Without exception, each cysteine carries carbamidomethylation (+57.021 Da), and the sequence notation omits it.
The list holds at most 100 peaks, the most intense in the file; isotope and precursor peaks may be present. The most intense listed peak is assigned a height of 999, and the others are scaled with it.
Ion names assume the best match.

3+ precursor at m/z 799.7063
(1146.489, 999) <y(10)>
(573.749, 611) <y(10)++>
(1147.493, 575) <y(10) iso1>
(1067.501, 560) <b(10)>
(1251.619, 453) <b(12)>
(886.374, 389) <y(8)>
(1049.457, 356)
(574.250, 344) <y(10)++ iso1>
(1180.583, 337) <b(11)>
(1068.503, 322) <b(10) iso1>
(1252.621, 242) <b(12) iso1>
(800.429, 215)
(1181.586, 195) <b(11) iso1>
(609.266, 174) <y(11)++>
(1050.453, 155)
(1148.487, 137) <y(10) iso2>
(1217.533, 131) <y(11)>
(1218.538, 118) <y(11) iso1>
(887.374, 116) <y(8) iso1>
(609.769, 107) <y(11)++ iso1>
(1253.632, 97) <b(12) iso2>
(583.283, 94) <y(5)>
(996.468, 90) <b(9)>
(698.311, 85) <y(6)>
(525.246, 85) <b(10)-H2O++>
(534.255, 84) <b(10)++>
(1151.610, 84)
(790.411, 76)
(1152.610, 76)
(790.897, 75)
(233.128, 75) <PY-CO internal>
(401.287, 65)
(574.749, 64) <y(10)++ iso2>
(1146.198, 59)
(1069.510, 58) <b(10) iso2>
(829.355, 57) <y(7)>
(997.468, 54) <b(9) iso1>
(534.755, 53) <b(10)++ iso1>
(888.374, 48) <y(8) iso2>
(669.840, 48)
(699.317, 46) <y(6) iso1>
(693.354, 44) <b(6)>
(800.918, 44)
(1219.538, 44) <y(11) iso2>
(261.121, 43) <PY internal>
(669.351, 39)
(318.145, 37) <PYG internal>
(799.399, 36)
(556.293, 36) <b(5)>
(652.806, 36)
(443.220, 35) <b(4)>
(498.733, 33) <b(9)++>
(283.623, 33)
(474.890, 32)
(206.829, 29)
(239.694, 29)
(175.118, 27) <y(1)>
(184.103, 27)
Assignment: DVEVLHSDTAIAPYGMDTYGSR
Probability correct: 99%
Precursor error: +0.7 ppm
Share of listed intensity explained: 82%
Bonds covered: 12 of 21
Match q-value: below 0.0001
Protein: Carbon monoxide dehydrogenase large chain (cutL1, A0A0D8FW69)
Location: 532-553
Taxon: Ferrimicrobium acidiphilum
Cleavage: one end was not made by the enzyme
Order not shown by the fragments: D1-V4, S7-T9, P13-Y14, T18-S21

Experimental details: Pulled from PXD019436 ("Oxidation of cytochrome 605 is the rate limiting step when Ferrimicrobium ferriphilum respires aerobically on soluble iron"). This one is from Ferrimicrobium acidiphilum DSM 19497. Sample conditions: strain: DSM 19497; material: cells. The proteins were cleaved with trypsin. Spectra were recorded on Orbitrap Fusion using HCD fragmentation.